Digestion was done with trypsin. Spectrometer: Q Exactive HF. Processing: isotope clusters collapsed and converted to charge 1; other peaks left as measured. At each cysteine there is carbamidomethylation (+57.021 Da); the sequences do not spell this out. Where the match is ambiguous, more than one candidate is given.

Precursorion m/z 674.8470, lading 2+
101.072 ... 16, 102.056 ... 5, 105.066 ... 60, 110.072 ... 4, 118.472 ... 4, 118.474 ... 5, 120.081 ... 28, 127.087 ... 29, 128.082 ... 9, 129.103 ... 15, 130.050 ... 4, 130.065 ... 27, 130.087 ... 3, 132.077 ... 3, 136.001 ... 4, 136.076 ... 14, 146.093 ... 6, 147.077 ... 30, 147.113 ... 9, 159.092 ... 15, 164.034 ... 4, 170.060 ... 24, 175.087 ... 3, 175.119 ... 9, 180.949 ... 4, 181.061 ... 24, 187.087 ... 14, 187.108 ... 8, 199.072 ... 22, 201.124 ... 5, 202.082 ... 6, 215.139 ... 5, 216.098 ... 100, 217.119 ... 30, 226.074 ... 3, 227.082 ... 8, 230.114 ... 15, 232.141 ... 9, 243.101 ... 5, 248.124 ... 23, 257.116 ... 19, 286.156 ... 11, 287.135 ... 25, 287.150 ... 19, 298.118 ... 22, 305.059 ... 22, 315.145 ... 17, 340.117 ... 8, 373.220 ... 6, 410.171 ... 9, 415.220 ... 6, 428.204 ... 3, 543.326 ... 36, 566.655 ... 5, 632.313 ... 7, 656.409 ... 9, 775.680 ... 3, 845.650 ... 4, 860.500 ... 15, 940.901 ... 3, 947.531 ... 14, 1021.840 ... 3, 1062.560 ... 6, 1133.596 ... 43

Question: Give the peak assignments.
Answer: 217.119 is y2 +PT, 373.220 is y3 +R, 543.326 is y5 +GL, 656.409 is y6 +L, 860.500 is y8 +GF, 947.531 is y9 +S, 1062.560 is y10 +D, 1133.596 is y11 +A, 216.098 is b2 +SQ, 287.135 is b3 +A, 102.056 is y1-H2O, 199.072 is b2-NH3, 101.072 is immonium Q, 120.081 is immonium F

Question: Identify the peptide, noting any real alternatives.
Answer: SQADSGFLGLRPT - 99%

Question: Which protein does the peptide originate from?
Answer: Ribosome biogenesis protein NOP53 (Nop53, Q8BK35), residues 16 to 28.

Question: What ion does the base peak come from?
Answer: m/z 216.098 is b2: the first 2 residues (SQ), charge 1+.